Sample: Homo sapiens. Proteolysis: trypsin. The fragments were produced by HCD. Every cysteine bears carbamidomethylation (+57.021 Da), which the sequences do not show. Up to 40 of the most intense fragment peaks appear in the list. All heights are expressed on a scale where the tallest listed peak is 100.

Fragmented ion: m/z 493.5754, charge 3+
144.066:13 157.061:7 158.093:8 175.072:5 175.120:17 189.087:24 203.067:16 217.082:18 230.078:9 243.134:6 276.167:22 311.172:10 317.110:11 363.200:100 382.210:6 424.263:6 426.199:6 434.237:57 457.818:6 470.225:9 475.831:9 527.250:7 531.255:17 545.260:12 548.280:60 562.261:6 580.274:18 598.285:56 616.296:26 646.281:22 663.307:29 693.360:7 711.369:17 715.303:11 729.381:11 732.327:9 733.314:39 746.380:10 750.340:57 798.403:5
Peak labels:
y(1): 175.120
y(2): 276.167
y(3): 363.200
y(4): 434.237
y(5): 548.280
y(6): 663.307
y(7): 750.340
b(2): 217.082
b(6): 545.260
b(7): 616.296
b(8): 729.381
y(1)-NH3: 158.093
y(5)-NH3: 531.255
y(6)-NH3: 646.281
y(7)-H2O: 732.327
y(7)-NH3: 733.314
b(5)-H2O: 470.225
b(6)-H2O: 527.250
b(7)-H2O: 598.285
b(8)-H2O: 711.369
b(9)-H2O: 798.403
a(2): 189.087
int(SD-CO): 175.072
int(SD): 203.067
int(DN): 230.078
int(SDN): 317.110
Call: DTASLGAISDNASTR
Estimated probability: 99%
Modified residues: none
Elemental formula: C58H99N19O26
Precursor error: +2.4 ppm
Backbone bonds with an ion: 10 of 14
From protein: E3 ubiquitin-protein ligase RNF19B (RNF19B, Q6ZMZ0)
Position in protein: 553-567